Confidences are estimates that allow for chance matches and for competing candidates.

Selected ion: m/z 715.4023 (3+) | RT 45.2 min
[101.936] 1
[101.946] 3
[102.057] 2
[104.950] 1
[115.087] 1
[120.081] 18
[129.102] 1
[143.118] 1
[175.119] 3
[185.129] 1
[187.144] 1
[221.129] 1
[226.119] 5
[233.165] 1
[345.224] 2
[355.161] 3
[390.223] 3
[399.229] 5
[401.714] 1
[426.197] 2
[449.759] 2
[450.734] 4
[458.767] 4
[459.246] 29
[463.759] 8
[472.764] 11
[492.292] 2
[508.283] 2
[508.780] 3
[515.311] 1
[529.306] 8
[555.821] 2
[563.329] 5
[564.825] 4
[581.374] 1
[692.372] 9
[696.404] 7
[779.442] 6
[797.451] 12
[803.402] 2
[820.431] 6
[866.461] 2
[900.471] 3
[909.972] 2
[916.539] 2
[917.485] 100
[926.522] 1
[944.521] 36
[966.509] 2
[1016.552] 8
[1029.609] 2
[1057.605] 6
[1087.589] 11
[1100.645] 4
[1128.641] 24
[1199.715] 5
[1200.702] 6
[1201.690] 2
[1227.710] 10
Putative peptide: TRLPLDTFIAVPQEAFGLR
Match confidence: 99%
Lower-ranked matches: -
Mods: none | Formula: C99H158N26O27 | Calculated monoisotopic mass: 2143.1790 Da | Matched intensity: 89% | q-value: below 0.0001 | Protein match: Peptidase S11 D-alanyl-D-alanine carboxypeptidase 1 (Amuc_1480, B2UL29) | Position in protein: 68-86 | Protein's organism: Akkermansia muciniphila | Order taken from the database: T1-L5, G17-L18
Explained peaks: 120.081 immonium F | 175.119 y1 | 185.129 internal-IA | 226.119 internal-PQ | 345.224 y3 | 355.161 internal-PQE | 390.223 b7-18(2+) | 399.229 b7(2+) | 401.714 y7-18(2+) | 426.197 internal-PQEA | 450.734 y8-17(2+) | 459.246 y8(2+) | 463.759 b8-18(2+) | 472.764 b8(2+) | 492.292 y4 | 508.780 y9(2+) | 529.306 b9(2+) | 555.821 b10-18(2+) | 563.329 y5 | 564.825 b10(2+) | 581.374 b5 | 692.372 y6 | 696.404 b6 | 779.442 b7-18 | 797.451 b7 | 803.402 y7-17 | 820.431 y7 | 917.485 y8 | 944.521 b8 | 1016.552 y9 | 1029.609 a9 | 1057.605 b9 | 1087.589 y10 | 1100.645 a10 | 1128.641 b10 | 1199.715 a11 | 1227.710 b11

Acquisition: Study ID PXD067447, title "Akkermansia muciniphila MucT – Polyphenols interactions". Material from Akkermansia muciniphila ATCC BAA-835 was analysed. The sample: strain: MucT (ATCC BAA-835); material: cells; medium: basal medium; treatment: vehicle control; time: 21 h. The digesting enzyme was trypsin. Instrument = Orbitrap Exploris 480; fragmentation = HCD.